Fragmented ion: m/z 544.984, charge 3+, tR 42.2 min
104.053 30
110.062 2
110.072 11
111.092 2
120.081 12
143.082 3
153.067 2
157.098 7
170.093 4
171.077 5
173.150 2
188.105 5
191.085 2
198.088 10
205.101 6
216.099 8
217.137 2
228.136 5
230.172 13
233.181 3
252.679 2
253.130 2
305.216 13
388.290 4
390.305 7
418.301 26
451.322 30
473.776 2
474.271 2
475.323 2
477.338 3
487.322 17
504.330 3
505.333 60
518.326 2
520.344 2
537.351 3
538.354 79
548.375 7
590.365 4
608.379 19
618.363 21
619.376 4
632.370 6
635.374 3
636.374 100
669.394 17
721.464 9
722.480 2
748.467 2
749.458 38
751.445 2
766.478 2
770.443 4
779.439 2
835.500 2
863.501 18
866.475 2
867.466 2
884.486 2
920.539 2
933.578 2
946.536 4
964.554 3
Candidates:
* (+304.21)-LSMINTMSK(+304.21): 0.99
Molecular formula: C58[13C]14H127N13[15N]4O20S2
Calculated mass: 1631.9236 Da
Bond coverage: 8 of 8
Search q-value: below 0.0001
Protein match: Endophilin-A1 (Sh3gl2, Q62420)
Protein's organism: Mus musculus
Precursor neutral mass: 1631.930 Da
Order taken from the database: none
Annotation:
  104.053 M immonium
  188.105 int(NT-CO)
  198.088 int(NT-H2O)
  216.099 int(NT)
  228.136 int(IN)
  305.216 tag ion
  390.305 a1
  418.301 b1
  451.322 y1
  477.338 a2
  487.322 b2-H2O
  505.333 b2
  520.344 y2-H2O
  538.354 y2
  608.379 a3
  618.363 b3-H2O
  636.374 b3
  669.394 y3
  721.464 a4
  749.458 b4
  770.443 y4
  863.501 b5
  866.475 y5-H2O
  867.466 y5-NH3
  884.486 y5
  946.536 b6-H2O
  964.554 b6

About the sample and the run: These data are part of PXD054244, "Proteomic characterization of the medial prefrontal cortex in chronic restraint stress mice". Sample origin: Mus musculus. Recorded for this sample: material: medial prefrontal cortex. The digest was prepared with trypsin. Instrument = Orbitrap Fusion Lumos.